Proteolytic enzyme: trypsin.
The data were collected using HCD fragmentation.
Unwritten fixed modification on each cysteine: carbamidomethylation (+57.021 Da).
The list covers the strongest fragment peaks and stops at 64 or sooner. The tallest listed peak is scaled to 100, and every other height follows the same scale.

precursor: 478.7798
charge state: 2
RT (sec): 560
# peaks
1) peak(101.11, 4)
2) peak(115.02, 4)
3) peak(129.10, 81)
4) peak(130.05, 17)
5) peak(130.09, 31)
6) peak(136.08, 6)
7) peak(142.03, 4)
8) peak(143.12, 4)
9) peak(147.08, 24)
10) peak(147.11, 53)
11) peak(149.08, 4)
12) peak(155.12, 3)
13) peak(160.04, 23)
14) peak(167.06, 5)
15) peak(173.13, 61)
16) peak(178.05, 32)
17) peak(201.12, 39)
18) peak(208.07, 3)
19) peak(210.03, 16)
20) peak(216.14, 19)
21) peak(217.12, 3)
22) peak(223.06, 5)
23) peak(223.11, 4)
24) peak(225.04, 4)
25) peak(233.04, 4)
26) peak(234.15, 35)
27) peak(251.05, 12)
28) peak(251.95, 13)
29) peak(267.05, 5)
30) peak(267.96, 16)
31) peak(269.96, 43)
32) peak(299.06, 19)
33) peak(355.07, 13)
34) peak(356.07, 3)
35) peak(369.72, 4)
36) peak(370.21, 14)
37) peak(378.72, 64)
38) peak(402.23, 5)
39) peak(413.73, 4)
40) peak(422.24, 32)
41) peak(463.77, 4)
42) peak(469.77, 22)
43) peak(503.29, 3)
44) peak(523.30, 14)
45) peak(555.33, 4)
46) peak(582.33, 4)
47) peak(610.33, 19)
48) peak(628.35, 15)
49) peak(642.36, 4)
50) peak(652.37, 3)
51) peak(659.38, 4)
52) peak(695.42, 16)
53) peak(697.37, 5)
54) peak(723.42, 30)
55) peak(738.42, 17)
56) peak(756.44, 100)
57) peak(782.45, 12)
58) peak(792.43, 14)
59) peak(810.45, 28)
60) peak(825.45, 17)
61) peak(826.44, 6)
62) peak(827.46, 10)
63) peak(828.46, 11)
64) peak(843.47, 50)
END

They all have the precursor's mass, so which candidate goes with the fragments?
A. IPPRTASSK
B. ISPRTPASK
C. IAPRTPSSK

B, namely ISPRTPASK. Per candidate, the matched b and y ions number 6 for A, 12 for B and 6 for C.

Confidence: confident, 99%
Explained peaks: {"147.11": "y1", "234.15": "y2", "402.23": "y4", "659.38": "y6", "756.44": "y7", "378.72": "y7++", "843.47": "y8", "422.24": "y8++", "201.12": "b2", "555.33": "b5", "723.42": "b7", "810.45": "b8", "129.10": "y1-H2O", "130.09": "y1-NH3", "216.14": "y2-H2O", "217.12": "y2-NH3", "642.36": "y6-NH3", "738.42": "y7-H2O", "369.72": "y7-H2O++", "370.21": "y7-NH3++", "825.45": "y8-H2O", "826.44": "y8-NH3", "413.73": "y8-NH3++", "792.43": "b8-H2O", "173.13": "a2", "695.42": "a7", "782.45": "a8", "469.77": "parent-H2O++", "523.30": "internal-PRTPA", "610.33": "internal-PRTPAS", "101.11": "immonium K"}